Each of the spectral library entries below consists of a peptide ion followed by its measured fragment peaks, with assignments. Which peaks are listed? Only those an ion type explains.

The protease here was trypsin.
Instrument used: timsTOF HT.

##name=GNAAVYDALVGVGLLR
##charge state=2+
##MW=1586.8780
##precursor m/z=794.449
| m/z (Th) | Abundance % | label |
| --- | --- | --- |
| 243.112 | 14 | b3+ |
| 297.120 | 10 | b4-NH3+ |
| 314.144 | 32 | b4+ |
| 385.221 | 10 | a5+ |
| 396.192 | 17 | b5-NH3+ |
| 413.216 | 44 | b5+ |
| 458.306 | 22 | y4+ |
| 548.280 | 12 | a6+ |
| 557.373 | 10 | y5+ |
| 559.251 | 11 | b6-NH3+ |
| 576.281 | 12 | b6+ |
| 588.350 | 55 | y11++ |
| 614.399 | 100 | y6+ |
| 691.302 | 18 | b7+ |
| 713.468 | 63 | y7+ |
| 762.342 | 16 | b8+ |
| 826.552 | 45 | y8+ |
| 875.438 | 14 | b9+ |
| 897.589 | 46 | y9+ |
| 974.493 | 11 | b10+ |
| 1012.613 | 53 | y10+ |
| 1175.679 | 77 | y11+ |
| 1274.741 | 26 | y12+ |
Certainty: 99%

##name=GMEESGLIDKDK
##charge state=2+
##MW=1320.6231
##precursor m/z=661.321
| m/z (Th) | Abundance % | label |
| --- | --- | --- |
| 318.111 | 2 | b3+ |
| 390.235 | 2 | y3+ |
| 447.153 | 2 | b4+ |
| 505.261 | 5 | y4+ |
| 558.284 | 4 | y10-H2O++ |
| 618.347 | 5 | y5+ |
| 704.291 | 2 | b7+ |
| 731.430 | 2 | y6+ |
| 788.451 | 8 | y7+ |
| 875.484 | 13 | y8+ |
| 986.512 | 2 | y9-H2O+ |
| 1004.526 | 9 | y9+ |
| 1115.558 | 1 | y10-H2O+ |
| 1133.569 | 14 | y10+ |
| 1175.524 | 1 | b11+ |
| 1264.610 | 3 | y11+ |
| 1321.633 | 100 | precursor+ |
Certainty: 99%

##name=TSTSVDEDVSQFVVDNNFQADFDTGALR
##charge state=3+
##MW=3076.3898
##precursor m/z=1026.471
| m/z (Th) | Abundance % | label |
| --- | --- | --- |
| 416.263 | 22 | y4+ |
| 517.309 | 14 | y5+ |
| 632.331 | 26 | y6+ |
| 779.401 | 34 | y7+ |
| 833.375 | 14 | y15-NH3++ |
| 835.336 | 21 | b8+ |
| 891.438 | 16 | y16++ |
| 894.426 | 48 | y8+ |
| 934.395 | 24 | b9+ |
| 965.465 | 100 | y9+ |
| 1021.437 | 16 | b10+ |
| 1149.475 | 15 | b11+ |
| 1296.567 | 17 | b12+ |
| 1494.694 | 26 | b14+ |
| 1583.702 | 51 | y14+ |
| 1682.782 | 58 | y15+ |
| 1837.815 | 36 | b17+ |
| 2144.005 | 57 | y19+ |
Certainty: 99%